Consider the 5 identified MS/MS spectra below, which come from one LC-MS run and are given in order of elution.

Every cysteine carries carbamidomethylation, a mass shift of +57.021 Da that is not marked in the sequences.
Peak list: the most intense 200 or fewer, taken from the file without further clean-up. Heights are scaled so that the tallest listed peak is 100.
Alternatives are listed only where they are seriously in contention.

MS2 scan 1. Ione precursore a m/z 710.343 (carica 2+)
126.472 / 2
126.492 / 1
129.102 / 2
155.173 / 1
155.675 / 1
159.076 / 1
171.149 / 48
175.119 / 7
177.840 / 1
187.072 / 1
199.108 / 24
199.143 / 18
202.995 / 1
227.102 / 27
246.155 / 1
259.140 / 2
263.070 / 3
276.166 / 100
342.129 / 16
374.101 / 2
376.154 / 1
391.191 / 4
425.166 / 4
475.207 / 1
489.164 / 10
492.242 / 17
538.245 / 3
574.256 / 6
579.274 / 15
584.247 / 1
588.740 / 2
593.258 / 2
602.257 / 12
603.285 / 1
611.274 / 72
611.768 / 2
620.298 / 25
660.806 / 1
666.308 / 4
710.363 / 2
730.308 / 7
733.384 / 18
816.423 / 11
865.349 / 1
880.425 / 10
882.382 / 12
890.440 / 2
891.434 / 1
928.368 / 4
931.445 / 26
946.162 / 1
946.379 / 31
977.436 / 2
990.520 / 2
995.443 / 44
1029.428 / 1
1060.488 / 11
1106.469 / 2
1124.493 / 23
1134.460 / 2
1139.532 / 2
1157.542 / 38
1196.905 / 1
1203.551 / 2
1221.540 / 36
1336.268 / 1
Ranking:
#1 VVPEDM(ox)LQTDTR (0.99)
Modified residues: oxidation on M6 | Bond coverage: 11 of 11 | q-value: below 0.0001 | Protein's organism: Sordaria macrospora | Measured neutral mass: 1418.671 Da
Annotation:
- a_2, 171.149
- y_1, 175.119
- internal PE-CO, 199.108
- b_2, 199.143
- internal PE, 227.102
- y_2-NH3, 259.140
- internal DM(ox), 263.070
- y_2, 276.166
- internal PED, 342.129
- internal DM(ox)L, 376.154
- y_3, 391.191
- internal PEDM(ox), 489.164
- y_4, 492.242
- y_10-CH4SO^2, 579.274
- y_10^2, 611.274
- y_5, 620.298
- y_11^2, 660.806
- internal PEDM(ox)LQ, 730.308
- y_6, 733.384
- y_7-CH4SO, 816.423
- y_7, 880.425
- y_8-CH4SO, 931.445
- y_8-H2O, 977.436
- y_8, 995.443
- y_9-CH4SO, 1060.488
- y_9-H2O, 1106.469
- y_9, 1124.493
- y_10-CH4SO, 1157.542
- y_10, 1221.540

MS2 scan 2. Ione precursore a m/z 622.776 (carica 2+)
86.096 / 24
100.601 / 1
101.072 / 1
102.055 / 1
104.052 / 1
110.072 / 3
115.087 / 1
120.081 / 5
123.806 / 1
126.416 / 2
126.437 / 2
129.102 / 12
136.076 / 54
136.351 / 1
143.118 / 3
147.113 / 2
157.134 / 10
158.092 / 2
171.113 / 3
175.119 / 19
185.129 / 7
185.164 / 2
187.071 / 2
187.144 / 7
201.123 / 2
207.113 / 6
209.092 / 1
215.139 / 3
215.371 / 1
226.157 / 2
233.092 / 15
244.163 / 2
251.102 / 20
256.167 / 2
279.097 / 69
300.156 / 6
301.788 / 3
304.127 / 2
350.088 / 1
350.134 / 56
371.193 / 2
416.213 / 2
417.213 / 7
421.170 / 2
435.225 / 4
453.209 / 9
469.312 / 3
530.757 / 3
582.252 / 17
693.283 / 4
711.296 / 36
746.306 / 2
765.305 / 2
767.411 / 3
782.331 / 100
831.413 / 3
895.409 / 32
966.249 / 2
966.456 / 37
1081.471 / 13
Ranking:
#1 YDALAEEYDR (0.99)
Modified residues: none | Bond coverage: 8 of 9 | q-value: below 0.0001 | Protein's organism: Sordaria macrospora | Measured neutral mass: 1243.537 Da
Annotation:
- immonium L/I, 86.096
- immonium E, 102.055
- immonium Y, 136.076
- internal AL-CO, 157.134
- y_1-NH3, 158.092
- y_1, 175.119
- internal AL, 185.129
- internal DA, 187.071
- a_2, 251.102
- internal ALA, 256.167
- b_2, 279.097
- internal DAL, 300.156
- b_3, 350.134
- internal DALA, 371.193
- y_3, 453.209
- y_4, 582.252
- y_5-H2O, 693.283
- y_5, 711.296
- y_6-NH3, 765.305
- y_6, 782.331
- y_7, 895.409
- y_8, 966.456
- y_9, 1081.471

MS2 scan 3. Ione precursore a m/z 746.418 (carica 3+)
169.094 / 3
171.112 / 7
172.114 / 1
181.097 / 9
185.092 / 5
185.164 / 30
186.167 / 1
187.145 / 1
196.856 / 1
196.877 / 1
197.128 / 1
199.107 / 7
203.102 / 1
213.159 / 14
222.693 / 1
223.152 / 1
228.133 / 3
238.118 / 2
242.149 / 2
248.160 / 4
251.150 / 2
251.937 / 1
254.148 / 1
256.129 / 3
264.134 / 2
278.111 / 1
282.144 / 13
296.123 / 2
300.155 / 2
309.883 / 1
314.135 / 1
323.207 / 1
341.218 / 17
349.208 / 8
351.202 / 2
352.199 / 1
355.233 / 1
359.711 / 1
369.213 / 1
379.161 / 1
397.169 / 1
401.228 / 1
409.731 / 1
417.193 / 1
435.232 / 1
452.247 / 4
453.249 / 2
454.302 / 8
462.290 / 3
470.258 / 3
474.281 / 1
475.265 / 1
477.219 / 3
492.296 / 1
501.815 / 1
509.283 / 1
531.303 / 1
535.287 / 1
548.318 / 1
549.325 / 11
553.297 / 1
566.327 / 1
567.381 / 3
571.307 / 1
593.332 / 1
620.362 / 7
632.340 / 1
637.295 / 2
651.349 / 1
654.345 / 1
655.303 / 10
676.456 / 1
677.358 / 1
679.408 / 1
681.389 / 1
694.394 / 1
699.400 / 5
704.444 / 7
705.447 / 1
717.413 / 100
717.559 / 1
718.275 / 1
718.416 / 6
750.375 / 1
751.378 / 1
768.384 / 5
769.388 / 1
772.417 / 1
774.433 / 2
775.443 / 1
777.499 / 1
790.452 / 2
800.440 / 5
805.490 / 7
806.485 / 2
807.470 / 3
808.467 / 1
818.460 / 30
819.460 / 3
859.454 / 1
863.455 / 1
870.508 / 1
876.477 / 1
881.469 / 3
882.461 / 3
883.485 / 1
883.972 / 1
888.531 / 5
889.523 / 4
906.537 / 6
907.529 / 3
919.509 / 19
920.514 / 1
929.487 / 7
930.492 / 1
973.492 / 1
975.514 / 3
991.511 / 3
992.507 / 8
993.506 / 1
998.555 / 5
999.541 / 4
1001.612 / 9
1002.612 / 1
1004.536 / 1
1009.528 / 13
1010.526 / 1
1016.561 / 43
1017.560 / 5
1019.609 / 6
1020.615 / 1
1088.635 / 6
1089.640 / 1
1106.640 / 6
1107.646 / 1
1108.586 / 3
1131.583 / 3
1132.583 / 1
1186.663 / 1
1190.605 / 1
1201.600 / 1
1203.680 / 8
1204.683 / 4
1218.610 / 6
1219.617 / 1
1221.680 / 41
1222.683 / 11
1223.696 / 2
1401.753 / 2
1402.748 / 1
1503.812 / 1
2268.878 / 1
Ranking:
#1 LVQILHTTLSDPTTPASLTTK (0.99)
Modified residues: none | Bond coverage: 18 of 20 | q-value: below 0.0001 | Protein's organism: Sordaria macrospora | Measured neutral mass: 2236.232 Da
Annotation:
- internal PT-CO, 171.112
- internal PT-CO isotope, 172.114
- internal PT-H2O, 181.097
- internal TT-H2O, 185.092
- a_2, 185.164
- a_2 isotope, 186.167
- internal PT, 199.107
- internal TT, 203.102
- b_2, 213.159
- internal VQ, 228.133
- internal PAS-H2O, 238.118
- internal QI, 242.149
- y_2, 248.160
- internal LH, 251.150
- internal PAS, 256.129
- internal PTT-H2O, 282.144
- internal DPT-H2O, 296.123
- internal PTT, 300.155
- internal DPT, 314.135
- b_3-H2O, 323.207
- b_3, 341.218
- y_3, 349.208
- internal LHT, 352.199
- internal QIL, 355.233
- internal PASL, 369.213
- y_8^2, 409.731
- b_4, 454.302
- y_4, 462.290
- internal PASLT, 470.258
- y_5, 549.325
- b_5, 567.381
- internal PASLTT, 571.307
- y_6, 620.362
- b_12-NH3^2, 651.349
- y_7-H2O, 699.400
- b_6, 704.444
- b_6 isotope, 705.447
- y_7, 717.413
- y_7 isotope, 718.416
- a_7, 777.499
- y_8-H2O, 800.440
- b_7, 805.490
- y_8, 818.460
- y_8 isotope, 819.460
- b_8-H2O, 888.531
- b_8-NH3, 889.523
- b_8, 906.537
- y_9, 919.509
- y_9 isotope, 920.514
- y_10-H2O, 998.555
- y_10-NH3, 999.541
- b_9-H2O, 1001.612
- b_9-H2O isotope, 1002.612
- y_19-NH3^2, 1004.536
- y_10, 1016.561
- y_10 isotope, 1017.560
- b_10-H2O, 1088.635
- b_10-H2O isotope, 1089.640
- y_11, 1131.583
- y_11 isotope, 1132.583
- y_12-NH3, 1201.600
- b_11-H2O, 1203.680
- b_11-H2O isotope, 1204.683
- y_12, 1218.610
- y_12 isotope, 1219.617
- b_11, 1221.680
- b_11 isotope, 1222.683
- b_11 2nd isotope, 1223.696
- b_14-NH3, 1503.812

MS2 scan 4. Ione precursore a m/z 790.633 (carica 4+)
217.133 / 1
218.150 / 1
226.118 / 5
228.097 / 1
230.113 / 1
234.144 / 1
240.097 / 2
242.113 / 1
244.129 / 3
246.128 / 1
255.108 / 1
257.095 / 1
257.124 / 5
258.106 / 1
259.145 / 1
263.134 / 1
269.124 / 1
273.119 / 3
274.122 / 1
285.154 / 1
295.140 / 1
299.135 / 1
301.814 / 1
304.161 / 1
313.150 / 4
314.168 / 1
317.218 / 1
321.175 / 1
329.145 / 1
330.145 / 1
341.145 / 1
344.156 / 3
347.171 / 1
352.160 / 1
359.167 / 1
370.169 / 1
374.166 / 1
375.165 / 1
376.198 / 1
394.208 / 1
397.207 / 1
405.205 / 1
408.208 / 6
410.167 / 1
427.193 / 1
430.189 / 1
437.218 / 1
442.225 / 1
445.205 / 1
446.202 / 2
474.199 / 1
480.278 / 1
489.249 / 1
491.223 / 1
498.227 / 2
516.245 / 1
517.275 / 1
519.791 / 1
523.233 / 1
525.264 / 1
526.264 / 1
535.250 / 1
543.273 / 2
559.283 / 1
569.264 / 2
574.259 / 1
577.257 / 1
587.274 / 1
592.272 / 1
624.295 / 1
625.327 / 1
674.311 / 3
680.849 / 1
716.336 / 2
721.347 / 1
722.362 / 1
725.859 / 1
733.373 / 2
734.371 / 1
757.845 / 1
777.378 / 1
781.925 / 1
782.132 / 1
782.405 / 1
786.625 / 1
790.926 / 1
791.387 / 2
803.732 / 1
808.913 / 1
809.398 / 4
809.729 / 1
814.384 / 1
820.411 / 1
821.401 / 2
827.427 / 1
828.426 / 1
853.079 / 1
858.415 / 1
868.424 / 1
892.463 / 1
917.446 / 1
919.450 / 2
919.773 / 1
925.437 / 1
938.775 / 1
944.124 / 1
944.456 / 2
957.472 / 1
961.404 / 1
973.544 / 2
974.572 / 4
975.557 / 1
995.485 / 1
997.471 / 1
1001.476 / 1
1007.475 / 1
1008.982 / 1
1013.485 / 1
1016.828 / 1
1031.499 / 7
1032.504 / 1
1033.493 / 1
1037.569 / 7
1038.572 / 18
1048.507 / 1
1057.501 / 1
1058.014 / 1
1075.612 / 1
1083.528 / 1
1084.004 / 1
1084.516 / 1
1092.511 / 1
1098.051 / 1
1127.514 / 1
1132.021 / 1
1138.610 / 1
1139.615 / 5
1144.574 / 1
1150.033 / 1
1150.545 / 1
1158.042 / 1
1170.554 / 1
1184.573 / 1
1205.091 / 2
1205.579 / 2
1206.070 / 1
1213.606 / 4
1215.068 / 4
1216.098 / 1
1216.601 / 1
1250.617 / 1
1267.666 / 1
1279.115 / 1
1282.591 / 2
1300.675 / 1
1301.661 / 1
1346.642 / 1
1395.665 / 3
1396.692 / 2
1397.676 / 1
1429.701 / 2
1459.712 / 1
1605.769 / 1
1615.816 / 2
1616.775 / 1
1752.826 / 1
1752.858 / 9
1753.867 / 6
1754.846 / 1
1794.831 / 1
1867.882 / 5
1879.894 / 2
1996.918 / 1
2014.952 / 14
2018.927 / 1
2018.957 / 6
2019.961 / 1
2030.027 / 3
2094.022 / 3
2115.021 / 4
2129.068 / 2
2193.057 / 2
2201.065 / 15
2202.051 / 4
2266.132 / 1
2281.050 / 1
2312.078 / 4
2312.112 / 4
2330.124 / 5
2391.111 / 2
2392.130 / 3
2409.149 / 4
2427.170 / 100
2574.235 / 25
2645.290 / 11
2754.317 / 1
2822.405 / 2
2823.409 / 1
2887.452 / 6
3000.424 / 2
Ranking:
#1 AATSGQAFPQSVFDHWERLPGGSPLDSSSK (0.99)
Modified residues: none | Bond coverage: 20 of 29 | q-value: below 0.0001 | Protein's organism: Sordaria macrospora | Measured neutral mass: 3158.503 Da
Annotation:
- b_3-H2O, 226.118
- y_2, 234.144
- internal GSP, 242.113
- b_3, 244.129
- internal SGQ-H2O, 255.108
- internal GQA, 257.124
- internal SGQ, 273.119
- internal SGQ isotope, 274.122
- internal PGGS, 299.135
- b_4-H2O, 313.150
- y_3, 321.175
- internal SGQA, 344.156
- internal QAF, 347.171
- b_5-H2O, 370.169
- internal TSGQ, 374.166
- y_4, 408.208
- b_6-H2O, 498.227
- b_6, 516.245
- y_5, 523.233
- a_7, 559.283
- b_7-H2O, 569.264
- b_7, 587.274
- internal PQSVFD, 674.311
- b_8-H2O, 716.336
- y_7, 733.373
- y_7 isotope, 734.371
- y_22^3, 809.398
- y_22^3 isotope, 809.729
- b_9-NH3, 814.384
- y_8, 820.411
- y_23^3, 858.415
- y_16-NH3^2, 868.424
- y_17-H2O^2, 925.437
- y_11-H2O, 1013.485
- y_11, 1031.499
- y_11 isotope, 1032.504
- y_19-H2O^2, 1048.507
- y_19^2, 1057.501
- y_20-NH3^2, 1092.511
- y_12, 1144.574
- b_22^2, 1170.554
- b_23-H2O^2, 1205.091
- y_22^2, 1213.606
- y_13, 1300.675
- y_14, 1429.701
- y_15, 1615.816
- y_16, 1752.858
- y_16 isotope, 1753.867
- y_17, 1867.882
- y_18-H2O, 1996.918
- y_18, 2014.952
- y_20, 2201.065
- y_20 isotope, 2202.051
- y_21-NH3, 2312.078
- b_23-H2O, 2409.149
- b_23, 2427.170
- y_25-H2O, 2754.317
- y_28-NH3, 3000.424
Apparently also in the isolation window: LAEQTPLSM(ox)LYVAK (2+, m/z 790.42): y_2 218.150, b_3 314.168, y_3 317.218, y_4 480.278, b_5 543.273, y_7 827.427, y_9 1037.569, y_10 1138.610

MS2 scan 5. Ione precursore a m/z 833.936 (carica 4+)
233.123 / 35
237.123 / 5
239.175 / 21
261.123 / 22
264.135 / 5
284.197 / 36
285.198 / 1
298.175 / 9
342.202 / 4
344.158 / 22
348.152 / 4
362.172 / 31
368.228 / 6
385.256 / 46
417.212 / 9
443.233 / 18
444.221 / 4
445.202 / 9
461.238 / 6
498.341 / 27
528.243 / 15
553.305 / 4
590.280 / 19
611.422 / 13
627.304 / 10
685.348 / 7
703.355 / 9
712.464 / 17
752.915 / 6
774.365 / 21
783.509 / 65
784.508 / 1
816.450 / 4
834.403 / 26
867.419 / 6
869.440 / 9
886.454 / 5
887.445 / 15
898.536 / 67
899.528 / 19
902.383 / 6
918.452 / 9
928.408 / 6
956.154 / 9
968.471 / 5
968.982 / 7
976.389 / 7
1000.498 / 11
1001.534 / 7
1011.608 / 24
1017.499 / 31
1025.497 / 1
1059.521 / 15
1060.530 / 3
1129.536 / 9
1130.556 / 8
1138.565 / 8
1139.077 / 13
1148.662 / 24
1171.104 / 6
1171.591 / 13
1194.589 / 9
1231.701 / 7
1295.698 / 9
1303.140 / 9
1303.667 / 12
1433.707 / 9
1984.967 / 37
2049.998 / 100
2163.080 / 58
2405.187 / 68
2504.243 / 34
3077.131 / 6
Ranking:
#1 AVLPSPYTVELLNTTDDHAM(ox)HIDATILPLR (0.99)
Modified residues: oxidation on M20 | Bond coverage: 18 of 29 | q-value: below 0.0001 | Protein's organism: Sordaria macrospora | Measured neutral mass: 3331.715 Da
Annotation:
- internal PY, 261.123
- b_3, 284.197
- b_3 isotope, 285.198
- internal LPS, 298.175
- internal VEL, 342.202
- internal SPY, 348.152
- y_3-NH3, 368.228
- y_3, 385.256
- internal PSPY, 445.202
- internal PYTV, 461.238
- y_4, 498.341
- internal PYTVE, 590.280
- y_5, 611.422
- y_6, 712.464
- y_7, 783.509
- y_7 isotope, 784.508
- y_15^2, 867.419
- y_8, 898.536
- y_17^2, 968.471
- y_9, 1011.608
- y_18^2, 1025.497
- y_20^2, 1138.565
- y_10, 1148.662
- y_21-NH3^2, 1194.589
- y_11-CH4SO, 1231.701
- y_11, 1295.698
- y_23^2, 1303.140
- y_18, 2049.998
- y_19, 2163.080
- y_21, 2405.187
- y_22, 2504.243

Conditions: Organism: Sordaria macrospora. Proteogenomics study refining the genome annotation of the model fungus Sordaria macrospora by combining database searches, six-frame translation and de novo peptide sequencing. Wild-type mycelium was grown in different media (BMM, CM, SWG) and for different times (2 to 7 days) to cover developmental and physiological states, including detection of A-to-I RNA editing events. Recorded for this sample: strain: R19027 (wild type); genotype: wild type; genome: PRJNA391581; material: mycelium; time: 7 days; medium: BMM liquid medium; method: trypsin digestion, pH 8. The digest was prepared with trypsin.